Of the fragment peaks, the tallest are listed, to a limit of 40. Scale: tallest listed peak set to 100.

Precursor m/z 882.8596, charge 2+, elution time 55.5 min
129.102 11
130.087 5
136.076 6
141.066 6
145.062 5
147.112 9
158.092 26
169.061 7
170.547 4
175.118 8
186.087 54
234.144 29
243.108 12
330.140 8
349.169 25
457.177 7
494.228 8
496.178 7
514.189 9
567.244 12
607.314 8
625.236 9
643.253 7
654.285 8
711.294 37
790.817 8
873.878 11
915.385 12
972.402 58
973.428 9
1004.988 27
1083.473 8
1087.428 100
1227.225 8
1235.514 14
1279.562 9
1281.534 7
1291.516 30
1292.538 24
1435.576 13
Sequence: NAGSGSGFN(+0.98)GGFGSSMDSK
Confidence: near certain
Mods: deamidation on N9; Mass error: -0.6 ppm; Matched intensity: 70%; Species: Homo sapiens; Stretches of unproven order: N1-A2, G5-S6, G7-F8, G11-F12, G13-S14, S15-M16
What each peak is: y1-H2O 129.102, y1-NH3 130.087, internal GS 145.062, y1 147.112, a2 158.092, b2-NH3 169.061, b2 186.087, y2 234.144, b3 243.108, b4 330.140, y3 349.169, b7-NH3 514.189, y5 567.244, y7 711.294, y9 915.385, y10 972.402, y11 1087.428, y13 1291.516, y15 1435.576

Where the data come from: The sample was sourced from Homo sapiens. Recorded for this sample: strain: K562; treatment: none (nuclear proteome); extract: nuclear extract, FASP digest; method: label-free, SAX fractionation; fraction: SAX pH 5. MS/MS fragmentation: HCD.